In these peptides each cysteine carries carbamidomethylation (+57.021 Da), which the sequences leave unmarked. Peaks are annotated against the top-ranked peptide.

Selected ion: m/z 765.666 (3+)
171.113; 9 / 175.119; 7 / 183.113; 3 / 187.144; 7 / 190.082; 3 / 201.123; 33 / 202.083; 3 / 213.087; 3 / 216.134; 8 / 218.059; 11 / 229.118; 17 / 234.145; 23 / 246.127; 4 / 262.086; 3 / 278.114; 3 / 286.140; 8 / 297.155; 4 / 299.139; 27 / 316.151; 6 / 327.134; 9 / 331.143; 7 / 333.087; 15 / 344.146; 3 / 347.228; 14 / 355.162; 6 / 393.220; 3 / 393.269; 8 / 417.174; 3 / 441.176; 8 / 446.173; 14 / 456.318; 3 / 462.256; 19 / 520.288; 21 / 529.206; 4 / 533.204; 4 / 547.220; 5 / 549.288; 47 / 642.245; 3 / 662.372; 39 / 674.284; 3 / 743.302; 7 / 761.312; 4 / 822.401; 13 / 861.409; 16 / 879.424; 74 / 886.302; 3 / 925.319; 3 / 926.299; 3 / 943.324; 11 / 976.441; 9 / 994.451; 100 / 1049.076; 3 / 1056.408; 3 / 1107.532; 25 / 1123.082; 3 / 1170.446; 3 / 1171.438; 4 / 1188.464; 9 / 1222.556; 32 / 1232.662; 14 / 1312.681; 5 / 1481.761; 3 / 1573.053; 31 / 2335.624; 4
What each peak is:
994.451 → y9+
879.424 → y8+
549.288 → y5+
662.372 → y6+
201.123 → int(LS)
1222.556 → y11+
299.139 → a2+
1107.532 → y10+
234.145 → y2+
462.256 → y4+
229.118 → int(LD)
861.409 → y8-H2O+
333.087 → int(DGC)
446.173 → int(CGLD)
347.228 → y3+
822.401 → y7+
943.324 → b8-NH3+
218.059 → int(CG)
327.134 → b2+
976.441 → y9-H2O+
171.113 → int(GL)
1188.464 → b10+
286.140 → int(GLD)
441.176 → b3+
216.134 → y2-H2O+
331.143 → int(CGL)
743.302 → b6+
316.151 → int(LSD)
1171.438 → b10-NH3+
183.113 → int(LS-H2O)
642.245 → b5+
344.146 → int(DID)
417.174 → int(NSNT)
278.114 → int(YN)
202.083 → int(NS)
1056.408 → b9-NH3+
1170.446 → b10-H2O+
886.302 → b7-NH3+
262.086 → int(TC)
Proposed peptide: YYNSNTCGLDIDGCLSDLSK, very high, 99%
Modifications: only the fixed ones | Theoretical neutral mass: 2293.9831 Da | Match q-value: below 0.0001 | Observed mass: 2293.976 Da | Order taken from the database: S4-N5, C7-L9, S19-K20

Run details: The sample derives from Schistosoma mansoni. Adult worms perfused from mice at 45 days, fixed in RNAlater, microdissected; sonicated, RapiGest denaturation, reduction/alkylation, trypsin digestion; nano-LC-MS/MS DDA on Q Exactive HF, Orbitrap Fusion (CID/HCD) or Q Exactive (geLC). Experimental condition: material: esophageal fragment; time: adult, 45 days after mouse infection. The peptides result from digestion with trypsin.